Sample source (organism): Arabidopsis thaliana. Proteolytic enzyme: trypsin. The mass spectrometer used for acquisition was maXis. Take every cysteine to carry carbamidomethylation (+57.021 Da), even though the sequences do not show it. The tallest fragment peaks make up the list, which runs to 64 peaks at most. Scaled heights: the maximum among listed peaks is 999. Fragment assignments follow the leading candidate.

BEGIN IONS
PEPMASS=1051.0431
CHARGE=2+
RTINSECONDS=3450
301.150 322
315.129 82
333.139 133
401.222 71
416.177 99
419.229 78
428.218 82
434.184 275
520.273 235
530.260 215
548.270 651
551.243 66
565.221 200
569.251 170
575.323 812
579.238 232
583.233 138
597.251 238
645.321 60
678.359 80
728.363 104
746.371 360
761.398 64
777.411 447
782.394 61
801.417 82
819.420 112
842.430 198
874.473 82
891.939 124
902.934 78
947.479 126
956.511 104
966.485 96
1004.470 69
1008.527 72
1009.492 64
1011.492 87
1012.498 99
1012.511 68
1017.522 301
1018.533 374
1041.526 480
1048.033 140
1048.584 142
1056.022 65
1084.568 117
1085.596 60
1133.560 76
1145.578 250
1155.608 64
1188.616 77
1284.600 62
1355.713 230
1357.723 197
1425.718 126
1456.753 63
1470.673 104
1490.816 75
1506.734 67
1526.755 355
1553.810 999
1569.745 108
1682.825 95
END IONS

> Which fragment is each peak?
b4-H2O (401.222), b4 (419.229), a5 (520.273), b5-H2O (530.260), b5 (548.270), y5 (575.323), b6 (645.321), y12^2 (678.359), b7-H2O (728.363), b7 (746.371), y6 (761.398), y14^2 (777.411), b9 (956.511), y9 (1017.522), y9 13C (1018.533), b10 (1084.568), y10 (1145.578), b11 (1155.608), y12 (1355.713), y13 (1456.753), b14 (1526.755), y14 (1553.810)

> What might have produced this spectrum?
LGFTEPTPIQAQGWPM[+15.9949]ALK (secure, 99%)

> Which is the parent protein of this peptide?
DEAD-box ATP-dependent RNA helicase 30 (RH30, Q8W4R3), residues 183 to 201 (shared; other genes: 2).

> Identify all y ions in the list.
y5, y6, y9, y10, y12, y13 and y14.